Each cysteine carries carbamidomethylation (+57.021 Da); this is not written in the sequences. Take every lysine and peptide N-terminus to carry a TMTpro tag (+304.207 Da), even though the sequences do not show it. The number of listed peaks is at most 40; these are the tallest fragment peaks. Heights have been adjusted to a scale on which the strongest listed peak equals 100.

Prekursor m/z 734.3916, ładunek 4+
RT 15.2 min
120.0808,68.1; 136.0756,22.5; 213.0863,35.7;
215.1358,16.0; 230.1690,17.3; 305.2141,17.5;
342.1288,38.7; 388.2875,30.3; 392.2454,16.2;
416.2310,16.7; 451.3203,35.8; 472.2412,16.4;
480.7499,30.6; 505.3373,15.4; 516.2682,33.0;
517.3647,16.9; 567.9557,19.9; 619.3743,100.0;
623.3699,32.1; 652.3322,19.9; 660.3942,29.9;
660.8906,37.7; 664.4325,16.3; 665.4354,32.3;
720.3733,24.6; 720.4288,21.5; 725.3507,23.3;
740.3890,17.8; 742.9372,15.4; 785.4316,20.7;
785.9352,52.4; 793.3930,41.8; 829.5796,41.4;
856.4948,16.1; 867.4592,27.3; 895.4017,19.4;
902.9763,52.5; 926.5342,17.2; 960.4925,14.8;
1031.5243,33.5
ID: SINPDEAVAYGAAVQAAILMGDK with a sodium ion in place of a proton (+21.982 Da); the site is not settled (40%); or another sequence or form (60%)
Annotated peaks:
* 451.32 = y1 +K
* 785.94 = y13 2+
* 867.46 = y14 2+ +Y
* 902.98 = y15 2+ +A
* 392.25 = b1 +S
* 505.34 = b2 +I
* 619.37 = b3 +N
* 960.49 = b6 +PDE
* 1031.52 = b7 +A
* 342.13 = int. PDE
* 136.08 = Imm-Y
* 305.21 = cleaved tag

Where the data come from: The analysed material came from Homo sapiens. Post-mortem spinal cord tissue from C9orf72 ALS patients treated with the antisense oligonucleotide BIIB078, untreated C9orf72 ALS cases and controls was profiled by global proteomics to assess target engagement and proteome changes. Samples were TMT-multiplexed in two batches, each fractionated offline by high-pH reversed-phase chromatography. Sample details: run type: fraction series; material: spinal cord tissue; extract: high-pH reversed-phase peptide fraction; fraction: 05. The digestion used trypsin. Which instrument and fragmentation? Orbitrap Astral and HCD.